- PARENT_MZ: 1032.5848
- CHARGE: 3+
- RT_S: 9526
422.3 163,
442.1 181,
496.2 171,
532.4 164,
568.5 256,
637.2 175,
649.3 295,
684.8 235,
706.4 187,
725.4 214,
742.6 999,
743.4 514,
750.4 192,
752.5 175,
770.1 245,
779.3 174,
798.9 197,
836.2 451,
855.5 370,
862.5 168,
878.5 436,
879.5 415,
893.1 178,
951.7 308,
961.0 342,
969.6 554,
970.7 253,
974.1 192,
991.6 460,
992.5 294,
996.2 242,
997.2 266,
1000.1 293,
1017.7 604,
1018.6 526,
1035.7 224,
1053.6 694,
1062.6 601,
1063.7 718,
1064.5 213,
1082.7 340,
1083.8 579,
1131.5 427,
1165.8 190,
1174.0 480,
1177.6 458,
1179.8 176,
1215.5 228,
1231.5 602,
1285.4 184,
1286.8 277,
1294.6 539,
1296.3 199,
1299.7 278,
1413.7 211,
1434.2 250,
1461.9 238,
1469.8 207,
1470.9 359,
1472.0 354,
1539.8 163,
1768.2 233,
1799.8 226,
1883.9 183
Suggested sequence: (+229.16)-DYELQLASYTSGLETLLNIPIK(+229.16)R
Certainty: 99%
Modified residues: a TMT 6/10/11-plex tag on the N-terminus and a TMT 6/10/11-plex tag on K22
Theoretical neutral mass: 3094.7320 Da
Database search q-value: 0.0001
Source protein: Desmoplakin (DSP, P15924)
Location: 960-982
Organism: Homo sapiens
Observed mass: 3094.733 Da
Order not fixed by the main ion series: D1-E3, Y9-T10, T15-L16, P20-I21, K22-R23
Peak annotations: b6^2 496.2, y2 532.4, b3 637.2, y4 742.6, y4 isotope 743.4, b4 750.4, y11^2 770.1, b12^2 779.3, y12^2 798.9, b13^2 836.2, y5 855.5, b5 878.5, y6 969.6, y6 isotope 970.7, y15^2 974.1, b6 991.6, b6 isotope 992.5, y16^2 1017.7, b7 1062.6, y7 1082.7, y19^2 1174.0, b19^2 1177.6, y21^2 or b9-H2O 1294.6, b10 1413.7, b12-H2O 1539.8, b14 1799.8

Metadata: Derived from Homo sapiens. Recorded for this sample: fraction: 5. Digestion was done with trypsin. Instrument used: Orbitrap Fusion Lumos. Fragmentation used: CID. MS2 resolution: low (0.5 m/z tolerance).